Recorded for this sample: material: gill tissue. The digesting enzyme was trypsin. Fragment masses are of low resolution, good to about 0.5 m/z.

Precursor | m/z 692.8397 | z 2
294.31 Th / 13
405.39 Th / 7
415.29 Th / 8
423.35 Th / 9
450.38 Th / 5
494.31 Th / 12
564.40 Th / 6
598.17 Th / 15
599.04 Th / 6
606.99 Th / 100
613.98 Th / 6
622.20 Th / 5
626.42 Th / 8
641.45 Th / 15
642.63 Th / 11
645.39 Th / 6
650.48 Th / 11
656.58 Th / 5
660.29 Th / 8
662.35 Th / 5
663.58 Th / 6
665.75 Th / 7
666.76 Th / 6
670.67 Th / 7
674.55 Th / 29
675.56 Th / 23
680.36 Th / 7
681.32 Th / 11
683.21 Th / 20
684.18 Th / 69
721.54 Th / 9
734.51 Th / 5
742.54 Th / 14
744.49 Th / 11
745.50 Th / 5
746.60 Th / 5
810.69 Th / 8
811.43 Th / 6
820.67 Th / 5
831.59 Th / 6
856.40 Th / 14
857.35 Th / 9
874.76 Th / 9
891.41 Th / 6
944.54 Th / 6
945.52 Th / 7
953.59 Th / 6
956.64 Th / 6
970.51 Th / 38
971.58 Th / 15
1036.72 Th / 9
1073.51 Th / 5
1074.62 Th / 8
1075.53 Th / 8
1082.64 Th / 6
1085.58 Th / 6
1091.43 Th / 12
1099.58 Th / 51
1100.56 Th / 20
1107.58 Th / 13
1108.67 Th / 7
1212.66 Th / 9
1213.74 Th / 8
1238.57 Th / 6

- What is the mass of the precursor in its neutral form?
  Neutral mass = 2 × (m/z − 1.00728) = 1383.665 Da.

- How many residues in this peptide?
  Residues: 12.

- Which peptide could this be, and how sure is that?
    TAIENNTFAEFK	99%

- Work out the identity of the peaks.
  {"y_2": 294.31, "y_3": 423.35, "y_4": 494.31, "y_5": 641.45, "y_6": 742.54, "y_7": 856.40, "y_8": 970.51, "y_9": 1099.58, "y_10": 1212.66, "y_10 2+": 606.99, "b_4": 415.29, "b_7": 744.49, "b_8": 891.41, "b_11": 1238.57, "y_3-H2O": 405.39, "y_8-NH3": 953.59, "y_9-NH3": 1082.64, "b_6-NH3": 626.42, "b_9-H2O": 944.54, "b_9-NH3": 945.52, "b_10-H2O": 1073.51, "b_10-NH3": 1074.62, "parent-H2O 2+": 684.18, "b_7 iso1": 745.50, "y_7 iso1": 857.35, "y_8 iso1": 971.58, "y_9 iso1": 1100.56, "y_10 iso1": 1213.74}

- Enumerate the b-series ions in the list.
  b4, b7, b8 and b11.

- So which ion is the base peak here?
  m/z: 606.99 | Ion: y_10 2+ | Description: the last 10 residues (IENNTFAEFK), charge 2+